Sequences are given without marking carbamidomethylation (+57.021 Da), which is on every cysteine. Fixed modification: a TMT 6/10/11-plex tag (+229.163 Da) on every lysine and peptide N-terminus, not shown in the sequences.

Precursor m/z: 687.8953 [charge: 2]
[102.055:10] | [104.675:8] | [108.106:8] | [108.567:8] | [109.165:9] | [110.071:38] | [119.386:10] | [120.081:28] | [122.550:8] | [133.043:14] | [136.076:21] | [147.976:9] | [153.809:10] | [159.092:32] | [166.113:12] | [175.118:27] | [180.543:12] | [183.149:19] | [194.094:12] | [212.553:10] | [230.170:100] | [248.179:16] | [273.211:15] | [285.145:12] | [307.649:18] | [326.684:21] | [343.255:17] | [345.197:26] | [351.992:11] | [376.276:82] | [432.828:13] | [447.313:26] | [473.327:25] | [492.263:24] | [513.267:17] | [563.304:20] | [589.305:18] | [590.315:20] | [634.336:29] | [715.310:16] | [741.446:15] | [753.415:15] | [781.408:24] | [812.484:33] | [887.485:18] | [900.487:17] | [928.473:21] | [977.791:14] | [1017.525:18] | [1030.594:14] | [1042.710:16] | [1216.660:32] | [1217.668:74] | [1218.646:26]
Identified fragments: {"376.276": "y1", "447.313": "y2", "741.446": "y4", "812.484": "y5", "1030.594": "y7", "345.197": "b1", "492.263": "b2", "563.304": "b3", "634.336": "b4", "781.408": "b5", "928.473": "b6", "753.415": "a5", "900.487": "a6", "120.081": "F immonium", "230.170": "intact tag"}
Best match: DFAAFFAK (99%)
PTMs: only the fixed ones
Precursor error: +0.8 ppm
Share of listed intensity explained: 41%
Backbone bonds with an ion: 7 of 7
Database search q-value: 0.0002
Residues the ladder does not order: none

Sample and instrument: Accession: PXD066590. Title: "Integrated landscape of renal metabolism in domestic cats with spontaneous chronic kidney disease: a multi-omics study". Sampled organism(s): Felis catus. Protease for the digest: trypsin. Instrument for these spectra: Orbitrap Fusion Lumos.